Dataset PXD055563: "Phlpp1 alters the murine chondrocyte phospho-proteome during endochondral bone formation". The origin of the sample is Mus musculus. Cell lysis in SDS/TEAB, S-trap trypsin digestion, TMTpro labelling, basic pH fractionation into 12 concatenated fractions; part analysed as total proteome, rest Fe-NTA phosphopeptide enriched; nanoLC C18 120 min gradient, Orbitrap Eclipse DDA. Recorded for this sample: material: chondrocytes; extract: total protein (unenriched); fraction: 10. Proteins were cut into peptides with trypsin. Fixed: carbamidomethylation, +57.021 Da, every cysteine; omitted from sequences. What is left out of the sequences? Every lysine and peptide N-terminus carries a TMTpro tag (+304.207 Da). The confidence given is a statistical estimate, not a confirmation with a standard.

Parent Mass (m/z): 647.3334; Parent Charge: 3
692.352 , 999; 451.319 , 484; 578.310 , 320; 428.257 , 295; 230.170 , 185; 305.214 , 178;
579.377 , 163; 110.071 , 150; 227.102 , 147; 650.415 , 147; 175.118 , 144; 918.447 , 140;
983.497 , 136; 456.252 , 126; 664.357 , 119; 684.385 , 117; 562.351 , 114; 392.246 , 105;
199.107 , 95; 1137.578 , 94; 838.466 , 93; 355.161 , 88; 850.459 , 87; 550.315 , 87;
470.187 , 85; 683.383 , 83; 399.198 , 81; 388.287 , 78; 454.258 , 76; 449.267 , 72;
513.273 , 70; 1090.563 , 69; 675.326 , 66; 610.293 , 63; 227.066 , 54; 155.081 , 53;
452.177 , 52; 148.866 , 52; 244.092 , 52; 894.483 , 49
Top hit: SGENPEQDEAQK
Confidence in the match: high
Modified residues: only the fixed ones
Elemental formula: C68[13C]14H132N18[15N]4O31
Cleavages seen: 9 of 11
Protein: Sterol O-acyltransferase 1 (Soat1, Q61263)
Position in protein: 10-21
Species: Mus musculus
Observed mass: 1938.978 Da
Order not shown by the fragments: P5-E6, D8-E9
Identified fragments:
y1 451.319
y2 579.377
y3 650.415
y5 894.483
b1 392.246
b2 449.267
b3 578.310
b4 692.352
b6 918.447
y2-NH3 562.351
b4-NH3 675.326
a3 550.315
a4 664.357
internal PE-CO 199.107
internal PE 227.102
internal EN 244.092
internal PEQ 355.161
internal ENPE 470.187
intact tag 305.214